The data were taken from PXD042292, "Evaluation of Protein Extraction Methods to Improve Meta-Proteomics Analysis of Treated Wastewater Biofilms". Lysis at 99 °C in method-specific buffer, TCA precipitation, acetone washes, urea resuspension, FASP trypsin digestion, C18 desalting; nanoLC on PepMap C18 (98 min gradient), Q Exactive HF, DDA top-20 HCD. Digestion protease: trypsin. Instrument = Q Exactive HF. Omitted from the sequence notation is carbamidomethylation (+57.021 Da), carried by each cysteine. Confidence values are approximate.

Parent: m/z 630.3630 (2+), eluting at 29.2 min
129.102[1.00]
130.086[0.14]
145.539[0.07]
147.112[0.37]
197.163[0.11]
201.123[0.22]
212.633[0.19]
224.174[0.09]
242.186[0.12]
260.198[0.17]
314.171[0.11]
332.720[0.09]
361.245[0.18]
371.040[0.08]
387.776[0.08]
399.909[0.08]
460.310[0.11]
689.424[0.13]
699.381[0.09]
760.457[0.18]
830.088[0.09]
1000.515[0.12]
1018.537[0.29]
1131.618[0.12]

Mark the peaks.
147.112: y1
260.198: y2
361.245: y3
460.310: y4
689.424: y7
760.457: y8
1018.537: y10
1131.618: y11
242.186: b2
699.381: b7
1000.515: b10
129.102: y1-H2O
130.086: y1-NH3
224.174: b2-H2O
201.123: int. TV

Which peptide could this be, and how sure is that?
KLEEAGATVTLK
P(correct): 99%
Alternative assignments: none